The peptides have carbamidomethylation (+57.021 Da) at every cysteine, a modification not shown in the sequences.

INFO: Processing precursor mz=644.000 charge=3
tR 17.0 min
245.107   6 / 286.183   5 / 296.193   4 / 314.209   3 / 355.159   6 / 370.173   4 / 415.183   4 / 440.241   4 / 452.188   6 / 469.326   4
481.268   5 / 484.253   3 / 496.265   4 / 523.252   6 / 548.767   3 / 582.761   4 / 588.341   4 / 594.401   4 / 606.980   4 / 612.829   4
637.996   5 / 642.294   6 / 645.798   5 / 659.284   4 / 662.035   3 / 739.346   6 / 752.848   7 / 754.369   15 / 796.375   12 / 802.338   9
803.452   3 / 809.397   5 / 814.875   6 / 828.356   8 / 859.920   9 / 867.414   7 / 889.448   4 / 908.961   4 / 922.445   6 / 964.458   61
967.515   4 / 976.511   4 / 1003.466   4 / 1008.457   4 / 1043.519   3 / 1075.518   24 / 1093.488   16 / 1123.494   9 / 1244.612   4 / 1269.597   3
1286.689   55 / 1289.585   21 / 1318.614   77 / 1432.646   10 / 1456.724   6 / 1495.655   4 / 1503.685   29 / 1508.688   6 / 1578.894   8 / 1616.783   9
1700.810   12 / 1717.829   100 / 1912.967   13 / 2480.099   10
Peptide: LVTIANPQEPAGPNTDHR
Probability: 0.99
Modified residues: none
Chemical formula: C82H132N26O28
Calculated mass: 1928.9704 Da
Intensity explained: 54%
Backbone bonds with an ion: 12 of 17
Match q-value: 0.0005
Measured neutral mass: 1928.978 Da
Residues whose order the peaks leave open: P7-Q8, N14-R18
Matched peaks:
y(16)+: 1717.829
y(12)+: 1318.614
y(9)+: 964.458
y(14)+: 1503.685
y(10)+: 1093.488
y(7)+: 796.375
y(16)-NH3+: 1700.810
y(13)+: 1432.646
y(15)+: 1616.783
y(8)+: 867.414
int PQE: 355.159
y(6)+: 739.346
y(5)+: 642.294
int PQEPA: 523.252
p-H2O+++: 637.996
y(6)++: 370.173
y(17)++: 908.961
b(3)-H2O+: 296.193
b(3)+: 314.209

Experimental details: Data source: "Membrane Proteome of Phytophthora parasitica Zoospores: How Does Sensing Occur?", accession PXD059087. Material from Phytophthora nicotianae was analysed. Sample conditions: material: zoospore cell body membrane fraction; time: zoospore stage; medium: V8 liquid medium, then 2% water agar for 7 days, zoospores released in water; extract: membrane-enriched (Mem-PER), SDS-PAGE gel band in-gel tryptic digest. The digesting enzyme was trypsin. The peptides were measured on timsTOF Pro.